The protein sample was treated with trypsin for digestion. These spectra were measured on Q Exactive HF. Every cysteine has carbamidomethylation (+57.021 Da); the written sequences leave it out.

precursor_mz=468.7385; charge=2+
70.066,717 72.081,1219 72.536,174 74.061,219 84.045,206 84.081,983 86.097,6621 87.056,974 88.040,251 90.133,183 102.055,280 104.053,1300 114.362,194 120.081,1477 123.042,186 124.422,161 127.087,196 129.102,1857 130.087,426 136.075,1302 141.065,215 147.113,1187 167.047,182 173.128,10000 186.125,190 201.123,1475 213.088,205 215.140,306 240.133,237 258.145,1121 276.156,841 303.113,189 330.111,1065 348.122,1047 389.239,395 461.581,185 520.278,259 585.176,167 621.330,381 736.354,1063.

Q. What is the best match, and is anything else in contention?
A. SLDTMLEK
Estimated probability: 99%

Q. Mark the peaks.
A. a_2 at 173.128, imm(L/I) at 86.097, y_1-H2O at 129.102, b_2 at 201.123, imm(M) at 104.053, y_1 at 147.113, y_2-H2O at 258.145, int DTM-H2O at 330.111, y_6 at 736.354, int DTM at 348.122, imm(K-NH3) at 84.081, y_2 at 276.156, y_1-NH3 at 130.087, y_3 at 389.239, y_5 at 621.330, imm(E) at 102.055, y_4 at 520.278, imm(D) at 88.040, imm(T) at 74.061, imm(E-H2O) at 84.045

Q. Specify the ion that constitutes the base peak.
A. That's a_2 at m/z 173.128, in other words the first 2 residues (SL), charge 1+, minus CO.